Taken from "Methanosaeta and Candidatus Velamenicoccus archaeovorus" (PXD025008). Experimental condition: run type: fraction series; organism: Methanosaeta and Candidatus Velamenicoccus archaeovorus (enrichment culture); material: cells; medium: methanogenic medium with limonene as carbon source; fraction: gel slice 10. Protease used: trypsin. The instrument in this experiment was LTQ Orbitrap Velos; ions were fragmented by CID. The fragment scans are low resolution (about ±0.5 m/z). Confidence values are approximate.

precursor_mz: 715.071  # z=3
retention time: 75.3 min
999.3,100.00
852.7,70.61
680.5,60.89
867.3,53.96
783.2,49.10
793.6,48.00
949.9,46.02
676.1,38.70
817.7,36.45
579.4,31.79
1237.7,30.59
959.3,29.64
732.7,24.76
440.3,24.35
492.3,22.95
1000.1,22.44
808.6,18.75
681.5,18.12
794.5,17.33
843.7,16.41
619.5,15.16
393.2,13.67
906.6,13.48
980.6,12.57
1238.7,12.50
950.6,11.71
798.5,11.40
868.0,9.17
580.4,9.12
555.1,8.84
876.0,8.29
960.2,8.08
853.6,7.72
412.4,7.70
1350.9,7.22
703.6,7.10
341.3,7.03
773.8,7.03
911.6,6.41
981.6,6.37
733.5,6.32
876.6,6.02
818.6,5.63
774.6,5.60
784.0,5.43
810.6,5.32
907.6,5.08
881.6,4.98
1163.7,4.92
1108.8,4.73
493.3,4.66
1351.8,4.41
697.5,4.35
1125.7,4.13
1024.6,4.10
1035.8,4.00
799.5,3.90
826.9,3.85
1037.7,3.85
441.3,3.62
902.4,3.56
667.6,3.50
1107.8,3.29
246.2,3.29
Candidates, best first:
  LLNVPSGEAVGAEILTSVFVK [very high]
PTMs: none
Theoretical neutral mass: 2142.1936 Da
Matched intensity: 81%
Observed mass: 2142.191 Da
Residues whose order the peaks leave open: P5-E8
Peak assignments: 246.2 = y2, 341.3 = b3, 393.2 = y3, 412.4 = a4, 440.3 = b4, 441.3 = b4+i, 492.3 = y4, 493.3 = y4+i, 555.1 = b12^2, 579.4 = y5, 580.4 = y5+i, 619.5 = b13^2, 676.1 = b14^2, 680.5 = y6, 732.7 = b15^2, 783.2 = b16^2, 793.6 = y7, 794.5 = y7+i, 810.6 = b8, 817.7 = b17-18^2, 843.7 = y17-18^2, 852.7 = y17^2, 867.3 = b18-18^2, 876.0 = b18^2, 881.6 = b9, 906.6 = y8, 907.6 = y8+i, 949.9 = b19^2, 959.3 = y19^2, 980.6 = b10, 981.6 = b10+i, 999.3 = b20^2, 1035.8 = y9, 1037.7 = b11, 1108.8 = b12, 1163.7 = y11, 1237.7 = b13, 1238.7 = b13+i